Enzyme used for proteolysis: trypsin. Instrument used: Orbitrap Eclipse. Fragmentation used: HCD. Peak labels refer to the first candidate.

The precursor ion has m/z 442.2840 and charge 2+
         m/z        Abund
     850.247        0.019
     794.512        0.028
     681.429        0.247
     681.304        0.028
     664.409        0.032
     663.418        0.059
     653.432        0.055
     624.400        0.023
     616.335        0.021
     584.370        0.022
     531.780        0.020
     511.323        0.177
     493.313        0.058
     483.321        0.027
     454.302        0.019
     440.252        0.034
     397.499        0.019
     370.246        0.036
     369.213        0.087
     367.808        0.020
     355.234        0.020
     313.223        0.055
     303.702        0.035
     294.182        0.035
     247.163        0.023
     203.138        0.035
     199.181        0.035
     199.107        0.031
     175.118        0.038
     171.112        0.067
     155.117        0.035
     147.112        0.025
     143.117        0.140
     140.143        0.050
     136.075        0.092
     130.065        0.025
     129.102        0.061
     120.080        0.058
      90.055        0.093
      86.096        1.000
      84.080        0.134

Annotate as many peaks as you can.
84.080: immonium K-NH3, 86.096: immonium L/I, 90.055: y1, 143.117: IG-CO internal, 171.112: IG internal, 199.107: PT internal, 203.138: y2, 247.163: b5-H2O^2+, 303.702: b6-H2O^2+, 313.223: b3, 355.234: y4-H2O, 369.213: PTIG internal, 493.313: b5-H2O, 511.323: b5, 624.400: b6, 653.432: a7, 663.418: b7-H2O, 681.429: b7, 794.512: b8

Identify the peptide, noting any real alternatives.
* KLAPTIGIA, probability 99%

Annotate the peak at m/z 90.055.
At m/z 90.055 the ion is y1, which denotes the last residue (A), charge 1+.

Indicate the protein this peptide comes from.
Large ribosomal subunit protein eL13z (RPL13B, P41127), residues 87 to 95 (not unique: other genes encoding it, 2).

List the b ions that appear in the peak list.
b3, b5, b6, b7 and b8.

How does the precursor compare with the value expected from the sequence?
Calc. m/z 442.2842, error -0.5 ppm.